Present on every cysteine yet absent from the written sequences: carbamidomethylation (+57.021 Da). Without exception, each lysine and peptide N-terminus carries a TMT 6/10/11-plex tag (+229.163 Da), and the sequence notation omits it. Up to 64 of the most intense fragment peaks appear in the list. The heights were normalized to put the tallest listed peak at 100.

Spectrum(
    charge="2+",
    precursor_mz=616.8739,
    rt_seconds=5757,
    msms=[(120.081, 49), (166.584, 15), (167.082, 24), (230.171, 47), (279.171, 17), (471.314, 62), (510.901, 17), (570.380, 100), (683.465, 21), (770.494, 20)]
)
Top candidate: VAAVISPSLF - very strong, 99%
Mods: only the fixed ones
Chemical formula: C56[13C]4H98N11[15N]O15
Theoretical neutral mass: 1231.7379 Da
Bonds covered: 5 of 9
From protein: Tudor domain-containing protein 1 (tdrd1, Q58EK5)
Protein positions: 882-891
Species: Danio rerio
Peptide ends: one end was not made by the enzyme
Residues the ladder does not order: V1-A3, P7-S8, L9-F10
Explained peaks:
* 279.17 = y2+
* 471.31 = b3+
* 570.38 = b4+
* 683.47 = b5+
* 770.49 = b6+
* 120.08 = immonium F
* 230.17 = tag ion

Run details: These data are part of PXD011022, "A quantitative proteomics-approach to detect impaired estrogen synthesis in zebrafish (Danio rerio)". The sample under study is from Danio rerio. The sample: material: testis; time: 21 days exposure. Protease used: trypsin. MS used: Q Exactive.